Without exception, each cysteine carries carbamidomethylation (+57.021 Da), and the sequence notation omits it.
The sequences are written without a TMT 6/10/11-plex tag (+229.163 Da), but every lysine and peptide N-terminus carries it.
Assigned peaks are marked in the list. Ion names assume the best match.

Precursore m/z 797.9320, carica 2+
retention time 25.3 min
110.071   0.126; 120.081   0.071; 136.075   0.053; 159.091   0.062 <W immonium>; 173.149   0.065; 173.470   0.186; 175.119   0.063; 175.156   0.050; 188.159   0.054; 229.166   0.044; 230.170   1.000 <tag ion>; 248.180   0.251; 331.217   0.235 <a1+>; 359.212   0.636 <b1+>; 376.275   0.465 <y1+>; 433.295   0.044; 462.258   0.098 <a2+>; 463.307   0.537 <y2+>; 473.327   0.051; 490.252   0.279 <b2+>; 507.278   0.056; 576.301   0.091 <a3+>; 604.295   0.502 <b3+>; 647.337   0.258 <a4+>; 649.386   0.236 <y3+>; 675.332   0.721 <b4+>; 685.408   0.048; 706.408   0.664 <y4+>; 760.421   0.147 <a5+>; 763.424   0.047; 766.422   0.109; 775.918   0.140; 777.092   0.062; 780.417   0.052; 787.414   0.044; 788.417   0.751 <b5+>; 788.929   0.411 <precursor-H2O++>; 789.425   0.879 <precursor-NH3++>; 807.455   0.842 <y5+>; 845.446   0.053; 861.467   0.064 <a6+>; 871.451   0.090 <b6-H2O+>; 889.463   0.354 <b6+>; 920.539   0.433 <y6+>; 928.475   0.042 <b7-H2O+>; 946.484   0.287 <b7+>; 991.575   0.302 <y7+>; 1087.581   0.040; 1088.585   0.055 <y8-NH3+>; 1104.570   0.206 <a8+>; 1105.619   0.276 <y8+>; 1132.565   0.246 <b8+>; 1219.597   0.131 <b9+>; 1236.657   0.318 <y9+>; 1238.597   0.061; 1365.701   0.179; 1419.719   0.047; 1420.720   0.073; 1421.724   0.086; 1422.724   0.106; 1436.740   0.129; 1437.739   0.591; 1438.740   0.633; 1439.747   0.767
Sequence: EMNALTGWSK [99%]
Chemical formula: C65[13C]8H117N15[15N]2O20S | Monoisotopic mass: 1593.8591 Da | Bonds covered: 9 of 9 | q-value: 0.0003 | Precursor neutral mass: 1593.849 Da | Order not shown by the fragments: none

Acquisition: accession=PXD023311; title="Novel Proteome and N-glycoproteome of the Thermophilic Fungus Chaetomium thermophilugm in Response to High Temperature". The origin of the sample is Thermochaetoides thermophila. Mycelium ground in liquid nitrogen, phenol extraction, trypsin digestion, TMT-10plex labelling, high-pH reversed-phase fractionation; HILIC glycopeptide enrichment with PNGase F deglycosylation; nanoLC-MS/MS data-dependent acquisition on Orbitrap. Recorded for this sample: strain: CGMCC 3.17990; material: mycelium; medium: CCM medium; time: 3 days growth; temperature: 30, 50 and 55 °C mixed in one TMT set; fraction: 13. Cleavage enzyme: trypsin. Setup: Q Exactive Plus, HCD.